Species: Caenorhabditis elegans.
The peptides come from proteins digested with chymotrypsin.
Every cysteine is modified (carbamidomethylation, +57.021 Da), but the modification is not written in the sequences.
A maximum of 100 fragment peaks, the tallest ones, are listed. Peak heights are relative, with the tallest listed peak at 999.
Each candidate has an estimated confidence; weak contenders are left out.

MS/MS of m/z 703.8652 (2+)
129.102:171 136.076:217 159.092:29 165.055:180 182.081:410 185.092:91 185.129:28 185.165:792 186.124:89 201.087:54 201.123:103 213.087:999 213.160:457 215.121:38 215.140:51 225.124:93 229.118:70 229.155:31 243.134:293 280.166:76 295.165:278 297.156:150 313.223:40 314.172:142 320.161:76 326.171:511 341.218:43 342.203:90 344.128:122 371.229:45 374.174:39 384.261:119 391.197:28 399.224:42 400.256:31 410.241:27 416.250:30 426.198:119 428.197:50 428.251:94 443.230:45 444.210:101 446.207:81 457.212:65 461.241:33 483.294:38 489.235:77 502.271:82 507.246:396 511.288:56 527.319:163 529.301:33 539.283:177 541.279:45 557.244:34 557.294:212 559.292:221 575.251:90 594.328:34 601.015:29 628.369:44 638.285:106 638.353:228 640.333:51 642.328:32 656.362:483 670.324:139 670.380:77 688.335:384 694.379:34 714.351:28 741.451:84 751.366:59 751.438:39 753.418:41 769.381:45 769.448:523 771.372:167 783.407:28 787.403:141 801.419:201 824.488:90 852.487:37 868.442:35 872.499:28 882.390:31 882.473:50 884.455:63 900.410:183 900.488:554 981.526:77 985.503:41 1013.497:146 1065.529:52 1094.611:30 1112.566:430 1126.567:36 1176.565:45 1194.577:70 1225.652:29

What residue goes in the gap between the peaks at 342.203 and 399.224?
Gap: 57.021 | Match: glycine (G) | Residue mass: 57.021

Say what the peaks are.
136.076: imm. Y
182.081: y1
185.092: internal PD-CO
185.165: a2
186.124: internal GK
201.123: internal DL-CO
213.087: internal PD
213.160: b2
215.140: internal LE-CO
225.124: internal LE-H2O
229.118: internal DL
243.134: internal LE
295.165: y2
326.171: internal PDL
342.203: b3
344.128: internal MPD
371.229: a4
374.174: internal EIM
399.224: b4
428.251: internal LEGK
444.210: internal EGKE
457.212: internal IMPD
489.235: y4-H2O
502.271: internal KEIM
507.246: y4
527.319: b5
628.369: a6
638.285: y5
638.353: b6-H2O
656.362: b6
741.451: a7
751.366: y6
751.438: b7-H2O
769.448: b7
882.473: b8-H2O
900.488: b8
1065.529: y9
1112.566: b10
1176.565: y10-H2O
1194.577: y10
1225.652: b11

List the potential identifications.
VLEGKEIMPDLY
How sure: very high

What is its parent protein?
Small ribosomal subunit protein uS2 (rps-0, P46769), residues 196 to 207.